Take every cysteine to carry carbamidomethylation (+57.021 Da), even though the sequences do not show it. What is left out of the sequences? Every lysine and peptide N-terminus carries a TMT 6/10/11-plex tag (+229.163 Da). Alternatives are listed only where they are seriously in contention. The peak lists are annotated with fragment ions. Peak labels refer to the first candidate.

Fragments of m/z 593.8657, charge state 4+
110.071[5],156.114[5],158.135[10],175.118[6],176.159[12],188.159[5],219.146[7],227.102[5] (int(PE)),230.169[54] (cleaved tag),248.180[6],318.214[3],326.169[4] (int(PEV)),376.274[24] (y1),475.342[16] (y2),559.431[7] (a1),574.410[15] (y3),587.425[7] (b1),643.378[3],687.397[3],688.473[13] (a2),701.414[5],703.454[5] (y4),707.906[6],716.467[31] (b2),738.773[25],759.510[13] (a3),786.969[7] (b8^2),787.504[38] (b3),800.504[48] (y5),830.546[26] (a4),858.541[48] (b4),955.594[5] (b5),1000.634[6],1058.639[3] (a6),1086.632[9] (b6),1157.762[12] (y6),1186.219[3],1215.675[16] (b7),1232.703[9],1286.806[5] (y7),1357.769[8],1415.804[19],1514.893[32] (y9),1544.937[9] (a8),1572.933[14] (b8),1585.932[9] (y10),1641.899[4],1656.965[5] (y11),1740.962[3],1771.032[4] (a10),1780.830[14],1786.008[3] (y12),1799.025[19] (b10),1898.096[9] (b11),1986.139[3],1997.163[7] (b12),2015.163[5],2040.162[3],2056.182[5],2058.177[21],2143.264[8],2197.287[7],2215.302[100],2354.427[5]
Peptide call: KEAAPMEKPEVVK
ID confidence: firm, 99%
Modified residues: only the fixed ones
Explained intensity: 62%
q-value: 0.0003
Species: Nematostella vectensis

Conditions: Sampled organism(s): Nematostella vectensis. Recorded for this sample: material: decellularized mesoglea (extracellular matrix). Digested with trypsin. Mass spectrometer used: Q Exactive.